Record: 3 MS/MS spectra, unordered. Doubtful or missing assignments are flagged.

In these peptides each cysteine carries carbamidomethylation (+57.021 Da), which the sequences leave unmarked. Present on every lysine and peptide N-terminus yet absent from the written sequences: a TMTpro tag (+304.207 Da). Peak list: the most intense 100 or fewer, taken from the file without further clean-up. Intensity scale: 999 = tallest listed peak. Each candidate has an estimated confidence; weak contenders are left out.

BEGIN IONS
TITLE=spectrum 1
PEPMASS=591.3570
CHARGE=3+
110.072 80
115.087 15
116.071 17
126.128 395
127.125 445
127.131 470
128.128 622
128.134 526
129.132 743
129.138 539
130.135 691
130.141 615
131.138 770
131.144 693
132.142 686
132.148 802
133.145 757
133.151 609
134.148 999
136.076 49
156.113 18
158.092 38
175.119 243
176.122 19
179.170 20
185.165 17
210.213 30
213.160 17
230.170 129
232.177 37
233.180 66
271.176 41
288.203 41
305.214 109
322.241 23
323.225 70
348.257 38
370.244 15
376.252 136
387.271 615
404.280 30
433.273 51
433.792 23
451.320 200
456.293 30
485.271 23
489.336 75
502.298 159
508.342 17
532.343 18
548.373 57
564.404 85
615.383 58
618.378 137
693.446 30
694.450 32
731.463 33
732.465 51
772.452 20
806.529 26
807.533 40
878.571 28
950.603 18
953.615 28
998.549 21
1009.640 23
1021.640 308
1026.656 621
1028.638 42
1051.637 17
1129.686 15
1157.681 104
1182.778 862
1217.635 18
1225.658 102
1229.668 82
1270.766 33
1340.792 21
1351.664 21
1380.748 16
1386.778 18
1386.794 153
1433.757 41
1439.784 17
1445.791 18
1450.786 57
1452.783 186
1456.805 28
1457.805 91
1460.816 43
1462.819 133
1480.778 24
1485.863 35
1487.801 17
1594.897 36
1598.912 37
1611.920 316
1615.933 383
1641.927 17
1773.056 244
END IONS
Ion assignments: {"175.119": "y1 +R", "288.203": "y2 +L", "387.271": "y3 +V", "502.298": "y4 +N[+0.9840]", "615.383": "y5 +I", "433.273": "b1 +Q", "1028.638": "b3 +KY", "1157.681": "b4 +E", "1270.766": "b5 +I", "158.092": "y1-NH3", "271.176": "y2-NH3", "370.244": "y3-NH3", "485.271": "y4-NH3", "1129.686": "a4", "136.076": "imm. Y", "305.214": "cleaved tag", "126.128": "reporter", "127.125": "reporter", "127.131": "reporter", "128.128": "reporter", "128.134": "reporter", "129.132": "reporter", "129.138": "reporter", "130.135": "reporter", "130.141": "reporter", "131.138": "reporter", "131.144": "reporter", "132.142": "reporter", "132.148": "reporter", "133.145": "reporter", "133.151": "reporter", "134.148": "reporter", "176.122": "y1 iso1"}
Best candidate: QKYEIN[+0.9840]VLR (99%)
Modifications: deamidation on N6 | Cleavages seen: 7 of 8 | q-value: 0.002 | Species: Python bivittatus | Neutral mass: 1771.049 Da

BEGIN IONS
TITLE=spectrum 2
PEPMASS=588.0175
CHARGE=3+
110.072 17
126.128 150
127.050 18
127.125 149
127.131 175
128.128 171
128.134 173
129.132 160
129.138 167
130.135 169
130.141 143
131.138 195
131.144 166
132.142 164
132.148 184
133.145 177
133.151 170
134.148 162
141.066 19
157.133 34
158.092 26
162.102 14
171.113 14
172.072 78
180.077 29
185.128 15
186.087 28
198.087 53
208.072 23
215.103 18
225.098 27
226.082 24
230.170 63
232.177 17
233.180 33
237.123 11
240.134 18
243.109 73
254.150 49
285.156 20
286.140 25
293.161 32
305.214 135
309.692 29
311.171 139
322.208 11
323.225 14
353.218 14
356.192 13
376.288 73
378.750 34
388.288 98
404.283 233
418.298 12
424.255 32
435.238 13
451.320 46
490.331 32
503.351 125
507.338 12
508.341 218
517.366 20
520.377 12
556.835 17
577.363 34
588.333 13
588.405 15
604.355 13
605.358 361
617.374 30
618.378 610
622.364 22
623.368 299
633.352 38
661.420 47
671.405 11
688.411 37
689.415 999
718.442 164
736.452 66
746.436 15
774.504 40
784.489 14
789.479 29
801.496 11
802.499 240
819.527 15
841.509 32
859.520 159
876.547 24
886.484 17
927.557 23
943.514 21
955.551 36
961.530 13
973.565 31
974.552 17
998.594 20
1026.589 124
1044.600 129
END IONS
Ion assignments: {"451.320": "y1 +K", "508.341": "y2 +G", "605.358": "y3 +D[-18.0106]", "718.442": "y4 +I", "789.479": "y5 +A", "404.283": "b1 +V", "503.351": "b2 +V", "618.378": "b3 +D", "689.415": "b4 +A", "802.499": "b5 +L", "859.520": "b6 +G", "973.565": "b7 +N", "1044.600": "b8 +A", "490.331": "y2-H2O", "943.514": "y7-NH3", "671.405": "b4-H2O", "784.489": "b5-H2O", "841.509": "b6-H2O", "955.551": "b7-H2O", "1026.589": "b8-H2O", "376.288": "a1", "661.420": "a4", "774.504": "a5", "157.133": "int. AL-CO", "158.092": "int. NA-CO", "171.113": "int. LG", "172.072": "int. GN", "185.128": "int. AL", "186.087": "int. NA", "215.103": "int. VD", "243.109": "int. GNA", "285.156": "int. LGN", "286.140": "int. VDA", "356.192": "int. ALGN", "305.214": "cleaved tag", "126.128": "reporter", "127.125": "reporter", "127.131": "reporter", "128.128": "reporter", "128.134": "reporter", "129.132": "reporter", "129.138": "reporter", "130.135": "reporter", "130.141": "reporter", "131.138": "reporter", "131.144": "reporter", "132.142": "reporter", "132.148": "reporter", "133.145": "reporter", "133.151": "reporter", "134.148": "reporter"}
Best candidate: VVDALGNAID[-18.0106]GK (85%)
Modifications: dehydration on D10 | Cleavages seen: 11 of 11 | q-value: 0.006 | Species: Python bivittatus | Neutral mass: 1761.031 Da

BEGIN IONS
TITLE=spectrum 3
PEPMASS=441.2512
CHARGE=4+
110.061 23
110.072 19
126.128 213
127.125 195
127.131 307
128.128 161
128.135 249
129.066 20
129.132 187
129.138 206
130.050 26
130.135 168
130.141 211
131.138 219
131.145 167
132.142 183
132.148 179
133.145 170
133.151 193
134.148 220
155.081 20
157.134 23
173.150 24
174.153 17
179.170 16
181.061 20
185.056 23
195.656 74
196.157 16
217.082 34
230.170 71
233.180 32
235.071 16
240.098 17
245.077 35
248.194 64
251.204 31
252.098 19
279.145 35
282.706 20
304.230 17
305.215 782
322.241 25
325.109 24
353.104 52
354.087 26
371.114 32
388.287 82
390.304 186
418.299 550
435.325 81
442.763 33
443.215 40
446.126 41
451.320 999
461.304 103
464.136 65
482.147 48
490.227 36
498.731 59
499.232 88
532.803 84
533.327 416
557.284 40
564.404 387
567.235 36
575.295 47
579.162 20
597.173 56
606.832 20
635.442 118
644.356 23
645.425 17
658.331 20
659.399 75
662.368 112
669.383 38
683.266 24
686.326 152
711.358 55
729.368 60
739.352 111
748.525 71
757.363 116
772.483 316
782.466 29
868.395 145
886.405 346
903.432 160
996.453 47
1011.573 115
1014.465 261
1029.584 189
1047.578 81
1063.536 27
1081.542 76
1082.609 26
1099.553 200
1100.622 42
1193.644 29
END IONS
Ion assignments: {"451.320": "y1 +K", "564.404": "y2 +L", "282.706": "y2++", "635.442": "y3 +A", "748.525": "y4 +I", "1029.584": "y6 +E[+23.9581]Q", "1100.622": "y7 +A", "418.299": "b1 +L", "533.327": "b2 +D", "662.368": "b3 +E", "886.405": "b5 +AE[+23.9581]", "1014.465": "b6 +Q", "1011.573": "y6-H2O", "1082.609": "y7-H2O", "644.356": "b3-H2O", "868.395": "b5-H2O", "996.453": "b6-H2O", "390.304": "a1", "217.082": "int. DE-CO", "245.077": "int. DE", "353.104": "int. AE[+23.9581]Q", "354.087": "int. EAE[+23.9581]", "482.147": "int. EAE[+23.9581]Q", "305.215": "cleaved tag", "126.128": "reporter", "127.125": "reporter", "127.131": "reporter", "128.128": "reporter", "128.135": "reporter", "129.132": "reporter", "129.138": "reporter", "130.135": "reporter", "130.141": "reporter", "131.138": "reporter", "131.145": "reporter", "132.142": "reporter", "132.148": "reporter", "133.145": "reporter", "133.151": "reporter", "134.148": "reporter"}
Best candidate: LDEAEQIALK + an aluminium ion in place of three protons (+23.958 Da) (site open) (45%); or LDEAEQLALK plus an aluminium ion in place of three protons (+23.958 Da), site not determined (45%)
Neutral mass: 1760.976 Da

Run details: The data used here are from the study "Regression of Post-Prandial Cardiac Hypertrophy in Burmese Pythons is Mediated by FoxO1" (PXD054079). Taxon: Python bivittatus. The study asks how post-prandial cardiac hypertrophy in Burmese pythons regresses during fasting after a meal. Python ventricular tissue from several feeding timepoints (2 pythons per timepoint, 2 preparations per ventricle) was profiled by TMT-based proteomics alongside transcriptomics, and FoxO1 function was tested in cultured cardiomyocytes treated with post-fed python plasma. The proteins were cleaved with trypsin. Which instrument? Q Exactive HF-X. Charge deconvolution was applied to those fragments whose charge was readable.